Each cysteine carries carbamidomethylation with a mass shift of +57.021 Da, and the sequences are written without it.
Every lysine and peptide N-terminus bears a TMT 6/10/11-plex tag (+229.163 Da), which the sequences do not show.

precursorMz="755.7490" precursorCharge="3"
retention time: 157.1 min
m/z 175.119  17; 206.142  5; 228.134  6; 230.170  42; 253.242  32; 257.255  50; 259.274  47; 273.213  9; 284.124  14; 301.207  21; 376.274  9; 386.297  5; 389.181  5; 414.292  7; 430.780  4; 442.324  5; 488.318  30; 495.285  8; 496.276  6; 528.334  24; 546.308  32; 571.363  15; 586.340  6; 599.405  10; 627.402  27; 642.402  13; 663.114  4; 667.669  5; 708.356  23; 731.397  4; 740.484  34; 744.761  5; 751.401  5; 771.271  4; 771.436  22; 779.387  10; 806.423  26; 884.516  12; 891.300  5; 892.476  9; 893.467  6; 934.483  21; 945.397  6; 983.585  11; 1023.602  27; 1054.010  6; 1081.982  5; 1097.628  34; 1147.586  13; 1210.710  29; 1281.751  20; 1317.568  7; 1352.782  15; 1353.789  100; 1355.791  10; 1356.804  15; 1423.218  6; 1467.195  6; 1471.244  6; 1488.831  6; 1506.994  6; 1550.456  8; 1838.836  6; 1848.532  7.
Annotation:
whole tag: 230.170
y(1): 376.274
b(3): 546.308
y(4): 708.356
y(5): 779.387
b(5): 806.423
y(6): 892.476
b(6): 934.483
b(8): 1147.586
Leading candidate: SQTPYQVNLLLAGCDK
Estimated probability: 0.90
Could also be: none
Calculated mass: 2264.2240 Da
Error: +0.5 ppm
Intensity explained: 19%
Bond coverage: 8 of 15
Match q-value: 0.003
Organism: Mytilus galloprovincialis
Order not shown by the fragments: S1-T3, P4-Y5, V7-N8, G13-D15

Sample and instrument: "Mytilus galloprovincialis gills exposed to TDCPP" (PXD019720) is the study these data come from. Sample source (organism): Mytilus galloprovincialis. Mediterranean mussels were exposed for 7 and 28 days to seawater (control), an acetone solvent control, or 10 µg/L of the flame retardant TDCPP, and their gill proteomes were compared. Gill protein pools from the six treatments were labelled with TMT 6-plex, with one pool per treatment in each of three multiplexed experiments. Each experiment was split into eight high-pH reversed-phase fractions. Recorded for this sample: run type: fraction series; material: gills; mixed conditions: control, solvent control (acetone) and TDCPP 10 µg/L at 7 and 28 days; extract: high pH reversed-phase peptide fraction; fraction: fraction 6. The protease used was trypsin. Which instrument? LTQ Orbitrap Elite.